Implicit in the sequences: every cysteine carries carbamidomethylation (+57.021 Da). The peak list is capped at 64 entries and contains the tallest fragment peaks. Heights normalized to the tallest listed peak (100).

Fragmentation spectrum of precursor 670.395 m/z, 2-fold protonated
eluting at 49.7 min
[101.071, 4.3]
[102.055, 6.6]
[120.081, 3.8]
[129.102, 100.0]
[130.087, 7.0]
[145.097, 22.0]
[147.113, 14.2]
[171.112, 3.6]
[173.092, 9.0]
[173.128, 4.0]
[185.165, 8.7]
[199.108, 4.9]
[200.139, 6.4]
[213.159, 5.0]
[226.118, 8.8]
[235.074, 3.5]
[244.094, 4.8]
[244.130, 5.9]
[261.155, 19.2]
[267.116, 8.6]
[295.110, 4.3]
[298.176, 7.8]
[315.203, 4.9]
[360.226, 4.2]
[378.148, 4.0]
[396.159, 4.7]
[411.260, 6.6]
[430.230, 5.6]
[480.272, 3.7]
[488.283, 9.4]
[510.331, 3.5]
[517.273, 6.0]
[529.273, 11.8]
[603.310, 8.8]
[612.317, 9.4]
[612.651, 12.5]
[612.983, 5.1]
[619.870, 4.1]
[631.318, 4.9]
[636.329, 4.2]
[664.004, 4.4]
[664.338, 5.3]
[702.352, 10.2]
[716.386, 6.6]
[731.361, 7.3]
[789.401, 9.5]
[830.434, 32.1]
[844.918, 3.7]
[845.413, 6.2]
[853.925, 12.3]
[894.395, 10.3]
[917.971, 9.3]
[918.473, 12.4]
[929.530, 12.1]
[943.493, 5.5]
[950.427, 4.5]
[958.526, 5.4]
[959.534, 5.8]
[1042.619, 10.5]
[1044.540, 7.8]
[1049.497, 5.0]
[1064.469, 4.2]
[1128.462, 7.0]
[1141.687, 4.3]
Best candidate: TPVLVVETPEKK
Confidence in the match: 0.90
Chemical formula: C61H106N14O19
Calculated monoisotopic mass: 1338.7759 Da
Backbone bonds with an ion: 6 of 11
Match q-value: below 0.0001
Measured neutral mass: 1338.775 Da
Fragment ions:
m/z 102.055: E immonium
m/z 129.102: y1-H2O
m/z 130.087: y1-NH3
m/z 147.113: y1
m/z 171.112: a2
m/z 199.108: b2
m/z 298.176: b3
m/z 411.260: b4
m/z 510.331: b5
m/z 619.870: y11 2+
m/z 929.530: y8
m/z 1042.619: y9
m/z 1141.687: y10
Likely also present: TAKEFNEEVKNIDGAVNK [z=3] - b2 173.092, y2 261.155, y3 360.226, b4 430.230, y5 488.283, y6 603.310, y8 830.434, y9 958.526

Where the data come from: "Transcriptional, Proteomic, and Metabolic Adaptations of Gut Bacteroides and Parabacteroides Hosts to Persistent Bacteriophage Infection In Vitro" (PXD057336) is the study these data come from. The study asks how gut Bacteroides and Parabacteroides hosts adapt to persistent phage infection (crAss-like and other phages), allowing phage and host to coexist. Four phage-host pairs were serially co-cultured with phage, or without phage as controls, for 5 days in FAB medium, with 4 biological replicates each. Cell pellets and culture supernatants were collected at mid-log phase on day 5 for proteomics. Digestion of the proteins employed trypsin. These are HCD spectra acquired on Orbitrap Exploris 480.